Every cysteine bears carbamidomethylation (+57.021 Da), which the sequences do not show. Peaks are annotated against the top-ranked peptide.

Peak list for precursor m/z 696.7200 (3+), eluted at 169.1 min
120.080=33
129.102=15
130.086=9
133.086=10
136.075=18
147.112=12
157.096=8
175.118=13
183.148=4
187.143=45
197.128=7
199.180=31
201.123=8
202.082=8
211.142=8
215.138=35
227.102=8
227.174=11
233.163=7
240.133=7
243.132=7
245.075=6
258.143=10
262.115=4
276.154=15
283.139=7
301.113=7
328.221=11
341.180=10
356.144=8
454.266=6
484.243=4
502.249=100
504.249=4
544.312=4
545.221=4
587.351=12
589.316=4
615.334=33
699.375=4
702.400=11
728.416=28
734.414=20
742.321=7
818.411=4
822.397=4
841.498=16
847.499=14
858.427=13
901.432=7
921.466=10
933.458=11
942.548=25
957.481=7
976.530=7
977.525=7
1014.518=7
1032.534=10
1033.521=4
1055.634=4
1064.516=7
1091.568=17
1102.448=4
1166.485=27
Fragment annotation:
| m/z | ion |
|---|---|
| 147.112 | y1 |
| 276.154 | y2 |
| 502.249 | y4 |
| 615.334 | y5 |
| 728.416 | y6 |
| 841.498 | y7 |
| 942.548 | y8 |
| 1055.634 | y9 |
| 215.138 | b2 |
| 328.221 | b3 |
| 933.458 | b9 |
| 1032.534 | b10 |
| 129.102 | y1-H2O |
| 130.086 | y1-NH3 |
| 258.143 | y2-H2O |
| 484.243 | y4-H2O |
| 197.128 | b2-H2O |
| 544.312 | b5-H2O |
| 1014.518 | b10-H2O |
| 187.143 | a2 |
| 183.148 | int(IP-CO) |
| 199.180 | int(LL-CO) |
| 201.123 | int(LS) |
| 211.142 | int(IP) |
| 227.102 | int(PE) |
| 227.174 | int(LL) |
| 301.113 | int(QGD) |
| 356.144 | int(PEE) |
| 120.080 | F immonium |
Proposed sequence: TLLSFAQGDVITLLIPEEK at M+1 90%
Elemental formula: C96H159N21O30
Calculated monoisotopic mass: 2086.1562 Da
Bond coverage: 11 of 18
Protein: BAR/IMD domain-containing adapter protein 2-like 1 (BAIAP2L1, Q9UHR4)
Residues: 357-375
Neutral mass: 2087.138 Da (M+1 peak)

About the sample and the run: The sample was taken from Homo sapiens. Recorded for this sample: run type: fraction series; strain: HEK293; material: cells; dose: 1 mg peptide; fraction: 01. The sample was digested using trypsin. Precursor fragmentation: HCD.